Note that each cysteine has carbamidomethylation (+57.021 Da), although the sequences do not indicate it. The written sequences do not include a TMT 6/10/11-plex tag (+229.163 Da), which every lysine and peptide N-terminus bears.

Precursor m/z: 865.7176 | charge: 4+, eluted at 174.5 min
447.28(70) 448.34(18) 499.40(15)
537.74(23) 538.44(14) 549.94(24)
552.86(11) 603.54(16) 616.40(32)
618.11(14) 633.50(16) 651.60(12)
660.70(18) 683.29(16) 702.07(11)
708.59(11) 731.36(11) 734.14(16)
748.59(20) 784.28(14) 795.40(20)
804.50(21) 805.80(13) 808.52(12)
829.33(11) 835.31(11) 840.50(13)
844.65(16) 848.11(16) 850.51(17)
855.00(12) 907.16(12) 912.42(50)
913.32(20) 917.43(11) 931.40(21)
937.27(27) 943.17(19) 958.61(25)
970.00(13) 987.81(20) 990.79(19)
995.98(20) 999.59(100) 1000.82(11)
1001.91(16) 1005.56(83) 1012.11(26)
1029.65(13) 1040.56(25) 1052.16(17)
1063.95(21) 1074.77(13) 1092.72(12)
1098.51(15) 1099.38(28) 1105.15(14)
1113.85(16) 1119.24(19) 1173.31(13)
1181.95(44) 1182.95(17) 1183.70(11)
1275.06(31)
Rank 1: VNPDASVWPSVGGVWAFGGVSGAQTKPFAL (85%)
Modified residues: only the fixed ones | Formula: C156[13C]8H245N37[15N]2O43 | Error: +0.6 ppm | Share of listed intensity explained: 22% | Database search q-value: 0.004 | Protein: dihydropyrimidine dehydrogenase (NADP(+)) (PAPYR_2780, A0ABQ8UP25) | Position in protein: 762-791 | Measured neutral mass: 3458.841 Da | Cleavage: one end was not made by the enzyme | Order not shown by the fragments: V1-V7, P9-W15, A16-T25, P27-L30
Annotation: 447.28 [y4], 912.42 [b7], 1181.95 [y22²⁺], 1275.06 [y23²⁺], 804.50 [y5], 795.40 [b6-H2O], 913.32 [b7 iso1], 448.34 [y4 iso1], 1098.51 [b8], 840.50 [y15²⁺]

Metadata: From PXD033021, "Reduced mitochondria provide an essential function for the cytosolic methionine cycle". The sample derives from Paratrimastix pyriformis. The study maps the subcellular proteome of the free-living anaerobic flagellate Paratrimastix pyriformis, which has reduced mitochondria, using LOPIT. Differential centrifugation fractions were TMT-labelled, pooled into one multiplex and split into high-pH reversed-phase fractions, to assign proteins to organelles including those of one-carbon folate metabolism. The sample: material: cells; tmt channels: differential centrifugation subcellular fractions (LOPIT). Protein digestion was performed with trypsin. Instrument: Orbitrap Fusion (fragmentation by CID). The fragment scans are low resolution (about ±0.5 m/z).